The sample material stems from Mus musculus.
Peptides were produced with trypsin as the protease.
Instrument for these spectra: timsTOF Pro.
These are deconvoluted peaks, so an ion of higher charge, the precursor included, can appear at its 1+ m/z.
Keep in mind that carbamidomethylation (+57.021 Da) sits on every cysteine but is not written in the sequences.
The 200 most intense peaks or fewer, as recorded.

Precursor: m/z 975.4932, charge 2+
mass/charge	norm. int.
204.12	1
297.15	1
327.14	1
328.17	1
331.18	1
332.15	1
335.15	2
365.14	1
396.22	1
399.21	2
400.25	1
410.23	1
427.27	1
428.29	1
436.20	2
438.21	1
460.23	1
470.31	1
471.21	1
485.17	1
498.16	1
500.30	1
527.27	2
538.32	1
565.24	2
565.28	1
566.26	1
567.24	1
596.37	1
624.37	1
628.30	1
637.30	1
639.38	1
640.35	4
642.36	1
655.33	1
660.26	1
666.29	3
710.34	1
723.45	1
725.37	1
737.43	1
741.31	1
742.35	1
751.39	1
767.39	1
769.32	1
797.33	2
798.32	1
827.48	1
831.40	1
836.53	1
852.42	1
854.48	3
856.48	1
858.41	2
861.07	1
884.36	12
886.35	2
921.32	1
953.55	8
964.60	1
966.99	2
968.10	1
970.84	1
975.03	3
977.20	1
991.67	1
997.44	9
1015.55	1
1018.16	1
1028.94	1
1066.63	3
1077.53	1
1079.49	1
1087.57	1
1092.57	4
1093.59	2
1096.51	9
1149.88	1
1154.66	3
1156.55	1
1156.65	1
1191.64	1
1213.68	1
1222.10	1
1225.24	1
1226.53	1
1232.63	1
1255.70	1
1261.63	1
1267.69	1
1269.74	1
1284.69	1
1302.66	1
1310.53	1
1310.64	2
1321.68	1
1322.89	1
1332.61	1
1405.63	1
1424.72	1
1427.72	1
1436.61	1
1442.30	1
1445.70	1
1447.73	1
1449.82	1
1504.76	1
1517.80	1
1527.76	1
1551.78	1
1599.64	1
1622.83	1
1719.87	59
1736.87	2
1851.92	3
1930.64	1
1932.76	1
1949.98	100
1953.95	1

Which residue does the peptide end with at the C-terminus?
It is arginine (R).

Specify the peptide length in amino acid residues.
The peptide is 16 residues long.

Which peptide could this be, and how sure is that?
* VMPAQLK[+86.0368]VLSMTETCR (confidence 90%)

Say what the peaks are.
* 297.15 = int(PAQ)
* 328.17 = b3
* 332.15 = int(TET)
* 335.15 = y2
* 399.21 = b4
* 436.20 = y3
* 527.27 = b5
* 565.24 = y4
* 624.37 = int(PAQLK[+86.0368])
* 640.35 = b6
* 666.29 = y5
* 767.39 = y12-H2O++
* 797.33 = y6
* 854.48 = b7
* 884.36 = y7
* 953.55 = b8
* 966.99 = precursor-NH3++
* 997.44 = y8
* 1066.63 = b9
* 1079.49 = y9-NH3
* 1096.51 = y9
* 1267.69 = b11-NH3
* 1284.69 = b11
* 1310.64 = y10
* 1551.78 = y12
* 1622.83 = y13
* 1719.87 = y14
* 1949.98 = precursor

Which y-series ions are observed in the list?
y2, y3, y4, y5, y6, y7, y8, y9, y10, y12, y13 and y14.

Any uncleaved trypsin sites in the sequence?
No, none.

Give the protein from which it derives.
26S proteasome non-ATPase regulatory subunit 1 (Psmd1, Q3TXS7), residues 884 to 899; it is shared, with other genes numbering 1.

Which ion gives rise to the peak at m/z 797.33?
The ion y6 gives the peak at m/z 797.33; it corresponds to the last 6 residues (MTETCR), charge 1+.